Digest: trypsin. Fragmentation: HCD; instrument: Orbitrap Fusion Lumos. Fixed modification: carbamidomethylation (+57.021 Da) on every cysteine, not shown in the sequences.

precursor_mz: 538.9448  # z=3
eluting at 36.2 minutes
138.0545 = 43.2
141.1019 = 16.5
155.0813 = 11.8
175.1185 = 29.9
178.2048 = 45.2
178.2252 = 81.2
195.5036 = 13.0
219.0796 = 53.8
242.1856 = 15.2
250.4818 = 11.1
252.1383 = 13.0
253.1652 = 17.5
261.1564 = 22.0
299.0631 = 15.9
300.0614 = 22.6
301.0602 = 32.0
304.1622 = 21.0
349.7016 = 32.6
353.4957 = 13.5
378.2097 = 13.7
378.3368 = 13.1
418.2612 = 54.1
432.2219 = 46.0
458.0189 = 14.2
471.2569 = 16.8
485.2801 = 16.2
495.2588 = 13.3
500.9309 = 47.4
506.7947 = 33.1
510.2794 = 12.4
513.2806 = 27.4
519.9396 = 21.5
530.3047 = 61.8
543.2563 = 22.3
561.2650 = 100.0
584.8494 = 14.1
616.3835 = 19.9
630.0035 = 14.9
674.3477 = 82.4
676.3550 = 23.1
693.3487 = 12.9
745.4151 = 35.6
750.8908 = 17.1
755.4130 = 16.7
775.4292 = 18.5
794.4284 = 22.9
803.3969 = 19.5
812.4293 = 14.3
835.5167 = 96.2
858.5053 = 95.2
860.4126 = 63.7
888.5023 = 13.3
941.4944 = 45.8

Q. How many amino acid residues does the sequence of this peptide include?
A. A total of 12 residues.

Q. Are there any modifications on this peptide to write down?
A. Yes, report a diglycine remnant of ubiquitin on K5.

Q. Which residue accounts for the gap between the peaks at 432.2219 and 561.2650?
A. Gap of 129.0431 observed, consistent with residue mass 129.0426 for glutamate (E).

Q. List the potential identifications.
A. IRNEK[GG]GEIEQER
Confidence: 99%
Runners-up: none in contention

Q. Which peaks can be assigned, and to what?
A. 175.1185 is y(1), 253.1652 is b(2)-NH3, 304.1622 is y(2), 378.2097 is b(5)^2+, 432.2219 is y(3), 495.2588 is b(4)-H2O, 513.2806 is b(4), 543.2563 is y(4)-H2O, 561.2650 is y(4), 674.3477 is y(5), 755.4130 is b(5), 794.4284 is b(6)-H2O, 803.3969 is y(6), 812.4293 is b(6), 860.4126 is y(7), 941.4944 is b(7)